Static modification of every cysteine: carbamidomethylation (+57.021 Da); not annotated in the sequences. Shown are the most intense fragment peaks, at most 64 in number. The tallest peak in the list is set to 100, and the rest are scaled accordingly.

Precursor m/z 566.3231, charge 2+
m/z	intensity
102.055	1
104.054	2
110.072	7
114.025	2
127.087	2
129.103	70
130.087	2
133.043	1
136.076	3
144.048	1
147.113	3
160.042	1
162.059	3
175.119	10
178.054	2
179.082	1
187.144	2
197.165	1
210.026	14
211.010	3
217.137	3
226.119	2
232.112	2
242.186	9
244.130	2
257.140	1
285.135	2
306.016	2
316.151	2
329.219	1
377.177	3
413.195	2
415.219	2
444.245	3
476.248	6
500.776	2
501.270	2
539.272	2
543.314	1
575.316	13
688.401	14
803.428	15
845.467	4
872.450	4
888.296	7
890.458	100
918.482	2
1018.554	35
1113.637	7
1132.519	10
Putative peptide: LKSDWELLK (confidence 0.99)
Modifications: none
Precursor mass error: -1.7 ppm
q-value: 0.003
Organism: Acanthamoeba castellanii
Peak assignments: y1 at 147.113, y5 at 688.401, y6 at 803.428, y7 at 890.458, y8 at 1018.554, b2 at 242.186, b3 at 329.219, b4 at 444.245, b7 at 872.450, y1-18 at 129.103, y1-17 at 130.087, y8-18^2 at 500.776, y8-17^2 at 501.270, E immonium at 102.055

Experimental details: The biological material was derived from Acanthamoeba castellanii str. Neff. Conditions of this sample: strain: Neff; material: purified mature cyst walls. Peptides were generated by digestion with trypsin.